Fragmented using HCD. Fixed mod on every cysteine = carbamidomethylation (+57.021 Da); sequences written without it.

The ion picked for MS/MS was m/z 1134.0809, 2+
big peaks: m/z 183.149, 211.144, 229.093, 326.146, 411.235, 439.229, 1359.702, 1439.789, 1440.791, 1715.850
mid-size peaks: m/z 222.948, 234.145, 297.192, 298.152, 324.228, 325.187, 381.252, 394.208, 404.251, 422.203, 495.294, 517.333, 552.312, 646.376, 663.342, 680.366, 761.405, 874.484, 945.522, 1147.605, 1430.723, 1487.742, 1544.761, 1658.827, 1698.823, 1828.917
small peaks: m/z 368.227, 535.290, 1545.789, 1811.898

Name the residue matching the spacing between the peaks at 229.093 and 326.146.
The residue mass of proline (P) is 97.053, which matches the gap of 97.053.

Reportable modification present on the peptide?
Yes, this peptide has carbamylation on the N-terminus.

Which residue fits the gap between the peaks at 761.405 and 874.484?
The difference is 113.079, which corresponds to leucine or isoleucine (L/I), residue mass 113.084.

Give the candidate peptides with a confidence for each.
(carb)-ANPIIGNGGAPDTTALDELGLSK, probability 99%

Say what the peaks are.
183.15 [internal PI-CO], 211.14 [internal PI], 229.09 [b2], 234.15 [y2], 298.15 [a3], 324.23 [internal PII], 325.19 [internal NPI], 326.15 [b3], 381.25 [internal PIIG], 404.25 [y4], 411.24 [a4], 422.20 [b4-NH3], 439.23 [b4], 495.29 [internal PIIGN], 517.33 [y5], 535.29 [b5-NH3], 552.31 [b5], 646.38 [y6], 761.41 [y7], 874.48 [y8], 945.52 [y9], 1147.61 [y11], 1359.70 [y13], 1430.72 [y14], 1487.74 [y15], 1544.76 [y16], 1658.83 [y17], 1698.82 [y18-NH3], 1715.85 [y18], 1811.90 [y19-NH3], 1828.92 [y19]

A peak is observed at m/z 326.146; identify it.
The ion b3 accounts for m/z 326.146: the first 3 residues (ANP), charge 1+.